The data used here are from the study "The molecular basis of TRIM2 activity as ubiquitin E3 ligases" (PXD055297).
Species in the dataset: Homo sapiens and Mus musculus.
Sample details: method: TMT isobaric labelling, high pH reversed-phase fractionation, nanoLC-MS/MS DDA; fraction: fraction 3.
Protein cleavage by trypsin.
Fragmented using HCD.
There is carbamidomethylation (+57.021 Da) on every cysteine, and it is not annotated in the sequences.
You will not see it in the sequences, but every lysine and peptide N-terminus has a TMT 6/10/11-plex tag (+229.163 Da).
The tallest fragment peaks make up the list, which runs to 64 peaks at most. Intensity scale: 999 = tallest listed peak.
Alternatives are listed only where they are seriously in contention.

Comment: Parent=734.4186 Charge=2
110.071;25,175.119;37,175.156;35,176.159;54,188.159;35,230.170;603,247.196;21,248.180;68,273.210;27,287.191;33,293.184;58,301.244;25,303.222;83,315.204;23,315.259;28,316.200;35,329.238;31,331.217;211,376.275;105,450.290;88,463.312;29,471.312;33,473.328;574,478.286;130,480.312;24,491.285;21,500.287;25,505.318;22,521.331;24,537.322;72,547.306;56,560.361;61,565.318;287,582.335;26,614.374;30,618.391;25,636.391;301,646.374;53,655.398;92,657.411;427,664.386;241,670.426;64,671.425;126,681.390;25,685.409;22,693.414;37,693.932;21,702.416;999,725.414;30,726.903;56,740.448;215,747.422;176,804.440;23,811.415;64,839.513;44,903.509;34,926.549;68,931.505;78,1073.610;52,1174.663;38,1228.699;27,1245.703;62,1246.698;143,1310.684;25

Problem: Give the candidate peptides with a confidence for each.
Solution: TFSVM[Oxidation]PSPK, firm, 99%

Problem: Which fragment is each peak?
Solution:
cleaved tag	230.170
a1	303.222
b1	331.217
y1	376.275
a2	450.290
y2	473.328
b2	478.286
a3	537.322
b3-H2O	547.306
y3	560.361
b3	565.318
a4	636.391
b4-H2O	646.374
y4	657.411
b4	664.386
p-CH4SO 2+	702.416
p-H2O 2+	725.414
y5-CH4SO	740.448
b5-CH4SO	747.422
y5	804.440
b5	811.415
y6-CH4SO	839.513
y6	903.509
y7-CH4SO	926.549
b7-CH4SO	931.505